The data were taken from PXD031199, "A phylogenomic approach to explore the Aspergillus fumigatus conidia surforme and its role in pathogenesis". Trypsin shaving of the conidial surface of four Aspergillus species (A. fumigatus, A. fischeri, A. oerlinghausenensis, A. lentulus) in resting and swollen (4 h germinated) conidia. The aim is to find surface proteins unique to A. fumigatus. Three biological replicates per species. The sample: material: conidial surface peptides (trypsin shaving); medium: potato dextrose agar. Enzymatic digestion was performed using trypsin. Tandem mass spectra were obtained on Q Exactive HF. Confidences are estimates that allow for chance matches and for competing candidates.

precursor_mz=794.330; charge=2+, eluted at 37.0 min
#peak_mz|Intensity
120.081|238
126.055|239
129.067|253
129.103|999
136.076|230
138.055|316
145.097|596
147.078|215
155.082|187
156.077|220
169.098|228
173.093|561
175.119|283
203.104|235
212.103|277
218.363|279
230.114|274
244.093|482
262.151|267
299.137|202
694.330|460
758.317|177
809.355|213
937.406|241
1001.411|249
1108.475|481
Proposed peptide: TAGDAGNGADYWM(ox)SR
Estimated probability: 0.80
Alternative assignments: another sequence or form, probability 0.20
Neutral mass: 1586.645 Da
Peaks accounted for: a2+ = 145.097 | b2+ = 173.093 | AGD internal = 244.093 | y10-CH4SO+ = 1108.475 | y5-CH4SO+ = 694.330 | y1+ = 175.119 | b3-H2O+ = 212.103 | b3+ = 230.114 | y2+ = 262.151 | y8+ = 1001.411 | imm Y = 136.076 | y6-CH4SO+ = 809.355 | b2-H2O+ = 155.082 | y5+ = 758.317